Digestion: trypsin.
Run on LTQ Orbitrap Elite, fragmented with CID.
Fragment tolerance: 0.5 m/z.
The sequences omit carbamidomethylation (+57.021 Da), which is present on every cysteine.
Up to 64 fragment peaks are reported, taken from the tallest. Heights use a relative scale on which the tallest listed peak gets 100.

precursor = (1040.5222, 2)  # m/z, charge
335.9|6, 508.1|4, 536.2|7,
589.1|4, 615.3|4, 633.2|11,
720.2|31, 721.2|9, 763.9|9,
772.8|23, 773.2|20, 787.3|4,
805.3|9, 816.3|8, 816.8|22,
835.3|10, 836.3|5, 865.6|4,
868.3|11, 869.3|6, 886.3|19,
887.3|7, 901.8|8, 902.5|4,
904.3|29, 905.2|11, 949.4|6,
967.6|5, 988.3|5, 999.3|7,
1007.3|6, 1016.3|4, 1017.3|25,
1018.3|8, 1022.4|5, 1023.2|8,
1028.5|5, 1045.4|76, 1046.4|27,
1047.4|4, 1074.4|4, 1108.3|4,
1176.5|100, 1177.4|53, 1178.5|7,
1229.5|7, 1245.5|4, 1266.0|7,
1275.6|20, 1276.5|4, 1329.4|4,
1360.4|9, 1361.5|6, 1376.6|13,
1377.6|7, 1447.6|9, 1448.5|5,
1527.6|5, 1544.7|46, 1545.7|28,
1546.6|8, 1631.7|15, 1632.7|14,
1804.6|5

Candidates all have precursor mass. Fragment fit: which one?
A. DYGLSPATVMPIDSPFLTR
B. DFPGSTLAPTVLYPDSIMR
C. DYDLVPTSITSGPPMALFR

A

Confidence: very strong, 99%
Ions assigned: 335.9 -> b3, 508.1 -> a5, 633.2 -> b6 or y5, 720.2 -> y6, 721.2 -> y6 isotope, 763.9 -> y14-18^2+, 772.8 -> y14^2+, 787.3 -> b8-18, 805.3 -> b8, 816.8 -> y15^2+, 835.3 -> y7, 836.3 -> y7 isotope, 886.3 -> b9-18, 887.3 -> b9-18 isotope, 904.3 -> b9, 905.2 -> b9 isotope, 1007.3 -> a10, 1017.3 -> b10-18, 1018.3 -> b10-18 isotope, 1028.5 -> y9-17, 1045.4 -> y9, 1046.4 -> y9 isotope, 1176.5 -> y10, 1177.4 -> y10 isotope, 1245.5 -> b12, 1275.6 -> y11, 1276.5 -> y11 isotope, 1360.4 -> b13, 1361.5 -> b13 isotope, 1376.6 -> y12, 1377.6 -> y12 isotope, 1447.6 -> b14 or y13, 1544.7 -> y14, 1545.7 -> y14 isotope, 1631.7 -> y15, 1632.7 -> y15 isotope, 1804.6 -> b17